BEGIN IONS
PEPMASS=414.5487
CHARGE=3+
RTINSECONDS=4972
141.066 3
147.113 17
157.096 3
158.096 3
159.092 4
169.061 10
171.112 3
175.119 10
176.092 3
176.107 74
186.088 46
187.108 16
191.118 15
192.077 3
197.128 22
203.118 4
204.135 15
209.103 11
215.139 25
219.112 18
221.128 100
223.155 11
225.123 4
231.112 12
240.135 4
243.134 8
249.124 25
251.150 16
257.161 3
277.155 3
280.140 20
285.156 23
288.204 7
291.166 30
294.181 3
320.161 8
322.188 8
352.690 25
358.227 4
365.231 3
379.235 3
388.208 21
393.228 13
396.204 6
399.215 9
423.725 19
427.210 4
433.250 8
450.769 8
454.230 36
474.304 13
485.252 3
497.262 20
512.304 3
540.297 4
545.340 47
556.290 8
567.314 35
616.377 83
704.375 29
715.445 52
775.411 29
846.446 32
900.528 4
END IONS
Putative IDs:
#1 FTFAAHLYSGK	99%
Modifications: none; Calculated monoisotopic mass: 1240.6241 Da; Error: +0.2 ppm; Intensity explained: 53%; Bonds covered: 9 of 10; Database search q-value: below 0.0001; Source protein: Valine--tRNA ligase (valS, Q6MQK8); Taxon: Bdellovibrio bacteriovorus; Order not fixed by the main ion series: F1-T2
Peak labels: 147.113 is y1, 204.135 is y2, 291.166 is y3, 454.230 is y4, 567.314 is y5, 704.375 is y6, 352.690 is y6++, 775.411 is y7, 388.208 is y7++, 846.446 is y8, 423.725 is y8++, 497.262 is y9++, 249.124 is b2, 187.108 is y2-NH3, 231.112 is b2-H2O, 221.128 is a2, 191.118 is int FA-CO, 209.103 is int AH, 219.112 is int FA, 223.155 is int HL-CO, 251.150 is int HL, 277.155 is int LY, 280.140 is int AAH, 320.161 is int TFA, 322.188 is int AHL, 393.228 is int AAHL, 427.210 is int FAAH, 485.252 is int AHLY

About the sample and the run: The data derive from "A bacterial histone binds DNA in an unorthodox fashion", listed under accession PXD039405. Sample details: organism: Bdellovibrio bacteriovorus; material: cells; extract: whole cell extract; method: Q Exactive, HCD, 120 min gradient. The proteins underwent trypsin digestion. Ion dissociation was performed by HCD.